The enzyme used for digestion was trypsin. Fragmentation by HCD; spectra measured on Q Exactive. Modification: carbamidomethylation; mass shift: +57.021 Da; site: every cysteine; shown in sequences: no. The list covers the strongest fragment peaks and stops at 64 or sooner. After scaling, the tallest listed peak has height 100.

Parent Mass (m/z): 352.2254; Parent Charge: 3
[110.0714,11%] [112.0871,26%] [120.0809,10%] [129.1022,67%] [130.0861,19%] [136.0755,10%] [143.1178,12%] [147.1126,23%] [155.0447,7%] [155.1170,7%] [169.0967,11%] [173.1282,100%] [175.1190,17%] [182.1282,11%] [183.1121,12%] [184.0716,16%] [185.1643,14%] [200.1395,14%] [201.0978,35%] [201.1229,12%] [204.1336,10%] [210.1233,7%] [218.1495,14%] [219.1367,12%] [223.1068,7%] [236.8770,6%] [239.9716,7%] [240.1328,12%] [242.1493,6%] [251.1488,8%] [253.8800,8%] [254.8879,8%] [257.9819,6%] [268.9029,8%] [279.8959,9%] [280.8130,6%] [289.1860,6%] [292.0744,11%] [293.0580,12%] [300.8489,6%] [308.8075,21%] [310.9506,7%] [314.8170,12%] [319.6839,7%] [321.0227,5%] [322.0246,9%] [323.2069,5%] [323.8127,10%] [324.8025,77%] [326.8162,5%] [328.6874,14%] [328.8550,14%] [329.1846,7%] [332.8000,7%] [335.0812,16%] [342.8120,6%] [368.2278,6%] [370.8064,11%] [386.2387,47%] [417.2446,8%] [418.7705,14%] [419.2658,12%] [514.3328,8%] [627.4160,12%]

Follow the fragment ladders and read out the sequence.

The precursor is at m/z 352.2254, its charge is 3+, and its neutral mass is 1053.654 Da.

The y series is read from the C-terminus and starts from water plus a proton (19.018):
y1 147.1126: +128.0948 = K
y2 218.1495: +71.0369 = A
y3 289.1860: +71.0365 = A
y4 386.2387: +97.0527 = P
y5 514.3328: +128.0941 = K
y6 627.4160: +113.0832 = L/I
Subtract the last y ion from the whole peptide (MH+): 427.25 = residues left unassigned

The b ions, taken from the N-terminus, build up from a proton (1.007):
b2 201.1229: +200.1156 = possibly L/I + S, or T + V
b3 329.1846: +128.0617 = Q

The complement of y 627.4160 lies 99.07 from b 329.1846: V

What the steps support is [gap 200.1156]QVLKPAAK; they leave the rest open. L is written for L/I.

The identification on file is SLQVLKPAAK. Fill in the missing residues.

- SL: calculated 200.116, observed 200.1156
The peptide's calculated mass is 1053.655 Da.

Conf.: almost certain, 99%
Fragment assignments: y1-H2O = 129.10; y1-NH3 = 130.09; y1 = 147.11; a2 = 173.13; b2-H2O = 183.11; y2-H2O = 200.14; b2 = 201.12; y2 = 218.15; internal PAA = 240.13; y3 = 289.19; b3 = 329.18; y4-H2O = 368.23; y4 = 386.24; b8^2 = 419.27; y5 = 514.33; y6 = 627.42